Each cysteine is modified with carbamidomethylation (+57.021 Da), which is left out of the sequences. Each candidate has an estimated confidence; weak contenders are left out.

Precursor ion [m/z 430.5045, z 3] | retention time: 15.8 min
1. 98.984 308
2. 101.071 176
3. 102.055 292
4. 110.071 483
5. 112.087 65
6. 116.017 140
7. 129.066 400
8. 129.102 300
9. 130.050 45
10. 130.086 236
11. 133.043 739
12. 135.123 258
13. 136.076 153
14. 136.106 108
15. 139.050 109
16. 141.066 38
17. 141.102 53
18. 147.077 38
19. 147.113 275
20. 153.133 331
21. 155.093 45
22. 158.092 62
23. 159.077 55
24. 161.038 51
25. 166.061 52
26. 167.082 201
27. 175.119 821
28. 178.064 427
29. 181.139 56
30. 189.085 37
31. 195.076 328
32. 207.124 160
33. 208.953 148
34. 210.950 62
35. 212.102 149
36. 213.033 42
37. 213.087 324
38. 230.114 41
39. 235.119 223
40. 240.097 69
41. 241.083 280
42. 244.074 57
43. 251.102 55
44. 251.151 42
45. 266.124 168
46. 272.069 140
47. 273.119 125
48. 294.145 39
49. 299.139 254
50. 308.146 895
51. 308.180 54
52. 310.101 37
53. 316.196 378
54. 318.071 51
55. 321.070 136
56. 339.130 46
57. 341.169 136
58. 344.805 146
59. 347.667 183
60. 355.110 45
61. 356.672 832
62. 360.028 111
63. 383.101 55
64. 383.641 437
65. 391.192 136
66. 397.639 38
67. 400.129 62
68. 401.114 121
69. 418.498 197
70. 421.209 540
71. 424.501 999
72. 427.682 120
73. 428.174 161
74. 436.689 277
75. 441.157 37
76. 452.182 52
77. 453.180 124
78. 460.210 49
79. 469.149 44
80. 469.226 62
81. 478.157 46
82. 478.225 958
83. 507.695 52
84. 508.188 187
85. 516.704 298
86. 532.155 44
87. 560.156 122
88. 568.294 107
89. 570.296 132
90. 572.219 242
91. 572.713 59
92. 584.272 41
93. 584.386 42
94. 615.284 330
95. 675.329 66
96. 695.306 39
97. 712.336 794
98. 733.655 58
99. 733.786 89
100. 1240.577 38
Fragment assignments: 101.071 (a1), 102.055 (immonium E), 110.071 (immonium H), 112.087 (immonium R-NH3), 133.043 (immonium C(cam)), 158.092 (y1-NH3), 175.119 (y1), 189.085 (internal-ST), 207.124 (internal-PH-CO), 230.114 (a2), 235.119 (internal-PH), 240.097 (b2-H2O), 241.083 (b2-NH3), 273.119 (y2-NH3), 299.139 (y5-H2O++), 308.146 (y5++), 321.070 (internal-CC), 344.805 (y8+++), 347.667 (y6-H2O++), 356.672 (y6++), 391.192 (y3), 397.639 (b6-H2O++), 400.129 (b3-H2O), 401.114 (b3-NH3), 424.501 (p-H2O+++), 427.682 (y7-H2O++), 428.174 (y7-NH3++), 436.689 (y7++), 441.157 (b7-H2O++), 460.210 (y4-H2O), 478.225 (y4), 507.695 (y8-H2O++), 508.188 (y8-NH3++), 516.704 (y8++), 560.156 (b4-H2O), 572.219 (y9-H2O++), 572.713 (y9-NH3++), 615.284 (y5), 695.306 (y6-NH3), 712.336 (y6)
ID: QECCPHSTDR
Certainty: 0.99
Other possibilities: none
Precursor mass error: -0.6 ppm | Intensity explained: 57% | Precursor neutral mass: 1288.492 Da

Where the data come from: This sample is of Homo sapiens origin. Sample conditions: run type: fraction series; material: primary fibroblasts, quiescent; genotype: mixed 1:1: Atg5 knockout and wild type with vector; method: SILAC 13C6 Arg/Lys heavy (wild type) vs light (Atg5-/-), high-pH fractionation, Q Exactive; silac mix: heavy wild type plus vector, light Atg5-/-; fraction: fraction 1. Tandem mass spectra were obtained by HCD.